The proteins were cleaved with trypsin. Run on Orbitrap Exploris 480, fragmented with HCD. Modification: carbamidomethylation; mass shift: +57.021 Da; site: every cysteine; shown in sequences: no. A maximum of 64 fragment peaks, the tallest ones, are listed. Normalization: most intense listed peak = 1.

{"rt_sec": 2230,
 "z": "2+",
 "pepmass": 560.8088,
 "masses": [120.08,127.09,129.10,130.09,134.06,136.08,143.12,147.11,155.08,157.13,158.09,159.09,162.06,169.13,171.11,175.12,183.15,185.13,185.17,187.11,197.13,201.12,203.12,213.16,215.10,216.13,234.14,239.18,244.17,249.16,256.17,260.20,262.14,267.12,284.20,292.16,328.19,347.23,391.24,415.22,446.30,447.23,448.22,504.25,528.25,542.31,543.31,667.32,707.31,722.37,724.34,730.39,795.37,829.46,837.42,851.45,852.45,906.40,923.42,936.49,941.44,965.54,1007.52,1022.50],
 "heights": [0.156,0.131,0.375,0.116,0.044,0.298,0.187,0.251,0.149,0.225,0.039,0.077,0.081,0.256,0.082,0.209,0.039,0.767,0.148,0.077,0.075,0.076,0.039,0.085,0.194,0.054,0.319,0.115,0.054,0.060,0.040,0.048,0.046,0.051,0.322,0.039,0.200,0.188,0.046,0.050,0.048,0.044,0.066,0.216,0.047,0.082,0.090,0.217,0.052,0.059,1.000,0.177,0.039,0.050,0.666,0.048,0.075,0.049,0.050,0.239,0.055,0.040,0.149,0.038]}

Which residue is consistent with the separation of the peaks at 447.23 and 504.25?
Gap 57.02: glycine (G), residue mass 57.02.

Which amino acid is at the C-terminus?
Residue: arginine (R).

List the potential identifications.
IAVLGYGSQGR
Certainty: confident

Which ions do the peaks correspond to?
y7 724.34, b2 185.13, y8 837.42, b3 284.20, immonium Y 136.08, y9 936.49, a2 157.13, y6 667.32, y5 504.25, y1 175.12, int(AV-CO) 143.12, y10 1007.52, int(VL) 213.16, int(AV) 171.11, y7-NH3 707.31, y4 447.23, y1-NH3 158.09

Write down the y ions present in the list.
y1, y4, y5, y6, y7, y8, y9 and y10.

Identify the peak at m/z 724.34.
The ion at m/z 724.34 is y7, corresponding to the last 7 residues (GYGSQGR), charge 1+.

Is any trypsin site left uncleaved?
No missed cleavages.